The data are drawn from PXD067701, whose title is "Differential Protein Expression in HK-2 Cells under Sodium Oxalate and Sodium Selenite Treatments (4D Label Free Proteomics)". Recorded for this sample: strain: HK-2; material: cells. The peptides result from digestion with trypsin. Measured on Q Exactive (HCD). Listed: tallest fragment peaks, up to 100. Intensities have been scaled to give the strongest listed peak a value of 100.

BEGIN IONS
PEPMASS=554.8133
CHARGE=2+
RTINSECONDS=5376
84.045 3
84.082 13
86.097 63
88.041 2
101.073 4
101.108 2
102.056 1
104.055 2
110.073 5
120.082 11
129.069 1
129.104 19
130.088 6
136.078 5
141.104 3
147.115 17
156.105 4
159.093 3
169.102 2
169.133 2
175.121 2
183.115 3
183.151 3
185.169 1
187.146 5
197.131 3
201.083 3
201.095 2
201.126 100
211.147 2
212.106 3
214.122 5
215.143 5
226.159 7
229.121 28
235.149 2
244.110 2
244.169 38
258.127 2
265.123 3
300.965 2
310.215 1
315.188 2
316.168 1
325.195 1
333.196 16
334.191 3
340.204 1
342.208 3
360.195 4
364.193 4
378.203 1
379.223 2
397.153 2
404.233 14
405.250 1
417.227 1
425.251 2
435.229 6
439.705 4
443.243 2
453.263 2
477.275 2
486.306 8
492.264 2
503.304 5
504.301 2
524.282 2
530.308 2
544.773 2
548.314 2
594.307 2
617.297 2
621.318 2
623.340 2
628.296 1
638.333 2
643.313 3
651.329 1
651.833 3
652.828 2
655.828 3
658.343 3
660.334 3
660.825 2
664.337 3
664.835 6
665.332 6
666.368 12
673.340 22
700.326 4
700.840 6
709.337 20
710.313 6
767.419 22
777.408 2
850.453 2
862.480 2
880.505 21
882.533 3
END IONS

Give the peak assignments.
84.08 Imm-K-NH3
86.10 Imm-L/I
88.04 a1
101.11 Imm-K
129.10 y1-H2O
130.09 y1-NH3
136.08 Imm-Y
147.12 y1
159.09 Imm-W
187.15 int(LT-CO)
197.13 int(LT-H2O)
201.13 a2
215.14 int(LT)
229.12 b2
258.13 int(AW)
265.12 int(TY)
316.17 y2-NH3
333.20 y2
342.21 b3
364.19 int(TYV)
404.23 y3
435.23 int(TYVA)
477.28 int(LTYV)
503.30 y4
666.37 y5
767.42 y6
880.51 y7

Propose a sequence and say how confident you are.
* DILTYVAWK	99%

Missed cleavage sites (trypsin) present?
Missed cleavages: none.

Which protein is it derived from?
L-lactate dehydrogenase A-like 6A (LDHAL6A, Q6ZMR3), residues 141 to 149; the same sequence is also encoded elsewhere (other genes: 2).